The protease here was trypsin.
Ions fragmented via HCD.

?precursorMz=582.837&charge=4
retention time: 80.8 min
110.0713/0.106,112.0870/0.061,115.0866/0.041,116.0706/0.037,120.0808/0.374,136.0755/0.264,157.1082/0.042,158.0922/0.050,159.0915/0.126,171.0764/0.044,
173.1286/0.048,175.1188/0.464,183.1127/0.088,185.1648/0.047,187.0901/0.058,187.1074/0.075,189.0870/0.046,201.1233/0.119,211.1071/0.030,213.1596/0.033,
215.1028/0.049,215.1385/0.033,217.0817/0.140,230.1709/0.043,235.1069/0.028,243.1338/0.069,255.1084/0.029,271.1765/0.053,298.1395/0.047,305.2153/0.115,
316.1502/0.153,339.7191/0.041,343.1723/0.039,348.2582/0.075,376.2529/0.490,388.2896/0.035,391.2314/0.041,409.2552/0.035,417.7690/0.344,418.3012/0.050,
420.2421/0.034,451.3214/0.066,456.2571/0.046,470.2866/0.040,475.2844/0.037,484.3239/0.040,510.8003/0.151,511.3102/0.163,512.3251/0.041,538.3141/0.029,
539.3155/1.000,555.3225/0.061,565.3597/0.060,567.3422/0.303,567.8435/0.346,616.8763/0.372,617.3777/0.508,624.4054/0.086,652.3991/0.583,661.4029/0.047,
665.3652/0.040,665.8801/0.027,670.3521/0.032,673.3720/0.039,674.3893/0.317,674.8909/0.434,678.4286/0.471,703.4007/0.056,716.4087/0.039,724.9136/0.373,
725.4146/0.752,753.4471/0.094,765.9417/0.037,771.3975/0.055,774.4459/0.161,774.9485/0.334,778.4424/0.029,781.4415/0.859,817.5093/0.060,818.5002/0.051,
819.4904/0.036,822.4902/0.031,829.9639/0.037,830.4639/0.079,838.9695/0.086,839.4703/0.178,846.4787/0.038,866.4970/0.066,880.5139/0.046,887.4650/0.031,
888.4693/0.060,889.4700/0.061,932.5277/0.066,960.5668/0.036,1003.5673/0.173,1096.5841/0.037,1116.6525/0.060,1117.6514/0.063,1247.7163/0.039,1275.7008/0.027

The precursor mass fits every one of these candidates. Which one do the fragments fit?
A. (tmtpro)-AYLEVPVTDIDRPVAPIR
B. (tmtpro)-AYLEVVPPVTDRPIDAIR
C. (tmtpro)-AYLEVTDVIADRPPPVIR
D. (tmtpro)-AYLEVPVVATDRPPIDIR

C: (tmtpro)-AYLEVTDVIADRPPPVIR. Compare the matched b and y ions: 9 for A, 9 for B, 19 for C and 9 for D.

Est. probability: 99%
Marked peaks: 112.0870 -> Imm-R-NH3 | 136.0755 -> Imm-Y | 157.1082 -> y(1)-H2O | 158.0922 -> y(1)-NH3 | 173.1286 -> int VT-CO | 175.1188 -> y(1) | 183.1127 -> int VT-H2O | 185.1648 -> int VI-CO | 187.1074 -> int DV-CO | 189.0870 -> int TD-CO | 201.1233 -> int VT | 213.1596 -> int VI | 215.1028 -> int DV | 215.1385 -> int LE-CO | 217.0817 -> int TD | 243.1338 -> int LE | 271.1765 -> y(2)-NH3 | 298.1395 -> int VTD-H2O | 305.2153 -> cleaved tag | 316.1502 -> int VTD | 339.7191 -> y(6)++ | 343.1723 -> int ADR | 348.2582 -> a(1) | 376.2529 -> b(1) | 391.2314 -> int PPPV | 409.2552 -> y(7)-NH3++ | 417.7690 -> y(7)++ | 456.2571 -> int IADR | 475.2844 -> y(8)++ | 484.3239 -> y(4) | 510.8003 -> y(9)++ | 539.3155 -> b(2) | 567.3422 -> y(10)++ | 567.8435 -> y(10)++ iso1 | 616.8763 -> y(11)++ | 617.3777 -> y(11)++ iso1 | 624.4054 -> a(3) | 652.3991 -> b(3) | 661.4029 -> y(6)-NH3 | 665.8801 -> y(12)-NH3++ | 674.3893 -> y(12)++ | 674.8909 -> y(12)++ iso1 | 678.4286 -> y(6) | 724.9136 -> y(13)++ | 753.4471 -> a(4) | 765.9417 -> y(14)-NH3++ | 774.4459 -> y(14)++ | 781.4415 -> b(4) | 817.5093 -> y(7)-NH3 | 829.9639 -> y(15)-H2O++ | 830.4639 -> y(15)-NH3++ | 838.9695 -> y(15)++ | 880.5139 -> b(5) | 932.5277 -> y(8)-NH3 | 1003.5673 -> y(9)-NH3 | 1096.5841 -> b(7) | 1116.6525 -> y(10)-NH3 | 1117.6514 -> y(10)-NH3 iso1